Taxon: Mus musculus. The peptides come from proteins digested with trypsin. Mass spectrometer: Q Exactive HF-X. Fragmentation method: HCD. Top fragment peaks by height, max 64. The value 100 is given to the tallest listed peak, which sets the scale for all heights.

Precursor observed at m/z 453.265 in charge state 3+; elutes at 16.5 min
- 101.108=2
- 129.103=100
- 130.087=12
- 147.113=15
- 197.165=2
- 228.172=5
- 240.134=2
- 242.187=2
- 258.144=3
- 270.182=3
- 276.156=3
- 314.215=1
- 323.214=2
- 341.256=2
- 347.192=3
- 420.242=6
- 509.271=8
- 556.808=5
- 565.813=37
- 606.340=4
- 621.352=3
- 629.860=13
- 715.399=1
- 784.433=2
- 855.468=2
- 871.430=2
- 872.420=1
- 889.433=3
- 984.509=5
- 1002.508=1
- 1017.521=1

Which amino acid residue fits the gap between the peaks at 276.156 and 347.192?
The match is alanine (A): gap 71.036, residue mass 71.037.

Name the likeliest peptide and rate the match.
VKLKERQEAEK
Match confidence: secure

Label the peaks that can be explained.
[(147.11, "y1"), (276.16, "y2"), (347.19, "y3"), (889.43, "y7"), (509.27, "y8²⁺"), (565.81, "y9²⁺"), (629.86, "y10²⁺"), (420.24, "y10³⁺"), (228.17, "b2"), (341.26, "b3"), (606.34, "b10²⁺"), (129.10, "y1-H2O"), (130.09, "y1-NH3"), (258.14, "y2-H2O"), (871.43, "y7-H2O"), (872.42, "y7-NH3"), (556.81, "y9-H2O²⁺"), (621.35, "y10-NH3²⁺"), (242.19, "KL internal"), (101.11, "imm. K")]